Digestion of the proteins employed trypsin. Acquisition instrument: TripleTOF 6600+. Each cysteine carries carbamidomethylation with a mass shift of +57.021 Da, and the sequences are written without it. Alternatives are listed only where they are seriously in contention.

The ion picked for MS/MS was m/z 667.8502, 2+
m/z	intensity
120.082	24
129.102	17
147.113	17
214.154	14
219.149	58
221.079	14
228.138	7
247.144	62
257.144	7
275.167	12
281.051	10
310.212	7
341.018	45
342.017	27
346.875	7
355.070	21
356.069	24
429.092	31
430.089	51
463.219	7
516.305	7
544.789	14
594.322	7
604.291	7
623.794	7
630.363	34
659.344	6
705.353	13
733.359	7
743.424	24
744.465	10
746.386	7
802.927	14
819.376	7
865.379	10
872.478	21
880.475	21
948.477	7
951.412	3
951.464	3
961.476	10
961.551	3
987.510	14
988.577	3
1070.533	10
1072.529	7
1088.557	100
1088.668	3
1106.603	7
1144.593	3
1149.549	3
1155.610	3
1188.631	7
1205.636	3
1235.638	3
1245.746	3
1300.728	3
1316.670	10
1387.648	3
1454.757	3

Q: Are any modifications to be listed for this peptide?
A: No, none to report.

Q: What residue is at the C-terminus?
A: The residue is lysine (K).

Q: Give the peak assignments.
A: 147.113: y1, 275.167: y2, 516.305: y4, 630.363: y5, 872.478: y7, 987.510: y8, 1088.557: y9, 544.789: y9++, 594.322: y10++, 247.144: b2, 463.219: b4, 705.353: b6, 819.376: b7, 129.102: y1-H2O, 1070.533: y9-H2O, 219.149: a2, 659.344: precursor-NH3++, 120.082: imm(F)

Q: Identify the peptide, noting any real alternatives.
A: FVTDELNQLQK
Confidence in the match: high, 99%
Also possible: none found

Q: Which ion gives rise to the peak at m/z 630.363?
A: m/z 630.363 is identified as y5, representing the last 5 residues (NQLQK), charge 1+.

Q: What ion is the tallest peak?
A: The ion y9 gives the peak at m/z 1088.557; it corresponds to the last 9 residues (TDELNQLQK), charge 1+.

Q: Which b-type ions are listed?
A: b2, b4, b6 and b7.